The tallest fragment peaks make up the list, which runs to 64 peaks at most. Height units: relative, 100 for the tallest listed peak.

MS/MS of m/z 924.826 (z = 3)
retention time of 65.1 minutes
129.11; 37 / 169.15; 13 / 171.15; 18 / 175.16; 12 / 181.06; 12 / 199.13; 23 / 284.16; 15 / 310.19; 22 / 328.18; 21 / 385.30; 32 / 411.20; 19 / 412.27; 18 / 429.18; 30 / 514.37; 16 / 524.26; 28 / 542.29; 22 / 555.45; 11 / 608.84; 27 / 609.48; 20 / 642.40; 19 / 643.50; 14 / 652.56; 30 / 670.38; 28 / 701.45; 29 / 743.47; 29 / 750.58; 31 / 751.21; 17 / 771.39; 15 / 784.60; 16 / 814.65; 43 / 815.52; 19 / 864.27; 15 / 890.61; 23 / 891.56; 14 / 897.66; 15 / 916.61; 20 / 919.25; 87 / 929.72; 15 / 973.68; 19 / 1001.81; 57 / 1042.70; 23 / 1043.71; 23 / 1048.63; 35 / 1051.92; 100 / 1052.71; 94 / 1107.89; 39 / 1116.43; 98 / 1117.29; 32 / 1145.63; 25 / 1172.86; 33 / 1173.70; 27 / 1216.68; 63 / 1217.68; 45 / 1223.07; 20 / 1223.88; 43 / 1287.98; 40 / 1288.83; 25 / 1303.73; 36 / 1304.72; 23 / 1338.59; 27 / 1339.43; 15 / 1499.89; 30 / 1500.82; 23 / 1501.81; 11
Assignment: PTETLQTGSMVKPVSPAGTFTSAVPLR (confident, 99%)
PTMs: none; Theoretical neutral mass: 2771.4528 Da; Intensity explained: 68%; Stretches of unproven order: G8-S9, P13-V14, P16-A17, G18-T19, A23-V24, P25-L26
Fragment assignments:
129.11; 37 "n/a" / 169.15; 13 "n/a" / 171.15; 18 "a2" / 175.16; 12 "y1" / 181.06; 12 "b2-H2O" / 199.13; 23 "b2" / 284.16; 15 "n/a" / 310.19; 22 "b3-H2O" / 328.18; 21 "b3" / 385.30; 32 "y3" / 411.20; 19 "b4-H2O" / 412.27; 18 "n/a" / 429.18; 30 "b4" / 514.37; 16 "a5" / 524.26; 28 "b5-H2O" / 542.29; 22 "b5" / 555.45; 11 "y5" / 608.84; 27 "y12(2+)" / 609.48; 20 "n/a" / 642.40; 19 "y6" / 643.50; 14 "n/a" / 652.56; 30 "y13(2+)" / 670.38; 28 "b6" / 701.45; 29 "n/a" / 743.47; 29 "y7" / 750.58; 31 "y15(2+)" / 751.21; 17 "n/a" / 771.39; 15 "b7" / 784.60; 16 "n/a" / 814.65; 43 "y16(2+)" / 815.52; 19 "n/a" / 864.27; 15 "y17(2+)" / 890.61; 23 "y8" / 891.56; 14 "n/a" / 897.66; 15 "n/a" / 916.61; 20 "n/a" / 919.25; 87 "p-H2O(3+)" / 929.72; 15 "y18(2+)" / 973.68; 19 "n/a" / 1001.81; 57 "y20(2+)" / 1042.70; 23 "n/a" / 1043.71; 23 "n/a" / 1048.63; 35 "y10" / 1051.92; 100 "y21(2+)" / 1052.71; 94 "n/a" / 1107.89; 39 "n/a" / 1116.43; 98 "y22(2+)" / 1117.29; 32 "n/a" / 1145.63; 25 "b11" / 1172.86; 33 "y23(2+)" / 1173.70; 27 "n/a" / 1216.68; 63 "y12" / 1217.68; 45 "y12+i" / 1223.07; 20 "y24(2+)" / 1223.88; 43 "n/a" / 1287.98; 40 "y25(2+)" / 1288.83; 25 "n/a" / 1303.73; 36 "y13" / 1304.72; 23 "y13+i" / 1338.59; 27 "y26(2+)" / 1339.43; 15 "n/a" / 1499.89; 30 "y15" / 1500.82; 23 "y15+i" / 1501.81; 11 "n/a"

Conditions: Material from Mus musculus was analysed. The sample: strain: TX1072 female embryonic stem cell line or derived clone; material: embryonic stem cell nuclear extract; extract: anti-FLAG immunoprecipitation, on-bead digest. Enzyme: trypsin. Setup: Orbitrap Fusion, HCD. Low-resolution MS/MS; allow 0.5 m/z on fragment masses.